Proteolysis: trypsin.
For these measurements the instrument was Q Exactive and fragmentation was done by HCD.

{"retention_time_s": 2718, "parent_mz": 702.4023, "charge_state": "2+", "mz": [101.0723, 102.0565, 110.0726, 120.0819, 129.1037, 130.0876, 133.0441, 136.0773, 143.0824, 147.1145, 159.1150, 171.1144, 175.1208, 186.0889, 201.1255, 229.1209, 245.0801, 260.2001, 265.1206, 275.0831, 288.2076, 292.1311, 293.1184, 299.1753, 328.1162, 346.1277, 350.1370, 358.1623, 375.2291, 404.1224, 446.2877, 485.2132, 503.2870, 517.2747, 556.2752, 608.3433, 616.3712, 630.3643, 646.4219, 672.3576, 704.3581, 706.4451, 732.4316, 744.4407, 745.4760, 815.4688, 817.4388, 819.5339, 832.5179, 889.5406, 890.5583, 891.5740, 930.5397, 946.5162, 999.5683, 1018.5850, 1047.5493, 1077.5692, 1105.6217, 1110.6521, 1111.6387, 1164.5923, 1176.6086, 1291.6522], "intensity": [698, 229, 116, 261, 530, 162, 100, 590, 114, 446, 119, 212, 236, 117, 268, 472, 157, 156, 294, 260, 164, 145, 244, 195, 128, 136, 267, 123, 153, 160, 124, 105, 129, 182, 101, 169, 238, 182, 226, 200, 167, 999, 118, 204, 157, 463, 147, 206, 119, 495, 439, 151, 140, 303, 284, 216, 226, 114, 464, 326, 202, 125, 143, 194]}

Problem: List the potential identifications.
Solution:
  LGQSEGSVSLSLVK (99%)

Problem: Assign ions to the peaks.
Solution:
101.07 Imm-Q
129.10 y(1)-H2O
889.54 y(9)
1105.62 y(11)
147.11 y(1)
102.06 Imm-E
646.42 y(6)
1018.59 y(10)
171.11 b(2)
299.18 b(3)
608.34 y(12)-H2O++
130.09 y(1)-NH3
745.48 y(7)
832.52 y(8)

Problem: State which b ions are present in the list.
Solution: b2 and b3.

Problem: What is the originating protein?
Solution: RNA exonuclease 4 (REXO4, Q9GZR2), residues 220 to 233.

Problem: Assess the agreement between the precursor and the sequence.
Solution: Calculated m/z: 702.3907; error: +16.6 ppm.

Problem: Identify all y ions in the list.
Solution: y1, y6, y7, y8, y9, y10 and y11.